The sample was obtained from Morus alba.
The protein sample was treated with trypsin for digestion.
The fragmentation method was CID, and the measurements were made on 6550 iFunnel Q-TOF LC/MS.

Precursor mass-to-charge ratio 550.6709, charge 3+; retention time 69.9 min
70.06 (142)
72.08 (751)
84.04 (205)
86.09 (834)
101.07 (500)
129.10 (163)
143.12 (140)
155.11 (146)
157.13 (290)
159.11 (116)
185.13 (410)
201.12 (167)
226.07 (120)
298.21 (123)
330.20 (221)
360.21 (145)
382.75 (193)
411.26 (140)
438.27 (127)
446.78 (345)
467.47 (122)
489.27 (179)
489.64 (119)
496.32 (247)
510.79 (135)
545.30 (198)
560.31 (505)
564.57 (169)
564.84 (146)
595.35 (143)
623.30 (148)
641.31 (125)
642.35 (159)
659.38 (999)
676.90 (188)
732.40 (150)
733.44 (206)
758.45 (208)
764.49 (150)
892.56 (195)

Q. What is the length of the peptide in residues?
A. Length: 15 residues.

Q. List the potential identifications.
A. ALIKPLQQVVANSLR
Estimated probability: 99%

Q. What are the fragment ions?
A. 70.06 is imm(P); 72.08 is imm(V); 84.04 is imm(Q-NH3); 86.09 is imm(L/I); 157.13 is a2+; 185.13 is b2+; 201.12 is internal-SL; 298.21 is b3+; 330.20 is y6++; 382.75 is b7++; 438.27 is b8-NH3++; 446.78 is b8++; 489.27 is y4+; 496.32 is b9++; 560.31 is y5+; 642.35 is y6-NH3+; 659.38 is y6+; 676.90 is y12++; 733.44 is y13++; 758.45 is y7+; 764.49 is b7+; 892.56 is b8+

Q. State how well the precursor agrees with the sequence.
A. By calculation the m/z is 550.6736, which means an error of -4.8 ppm.

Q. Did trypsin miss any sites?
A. No missed cleavages.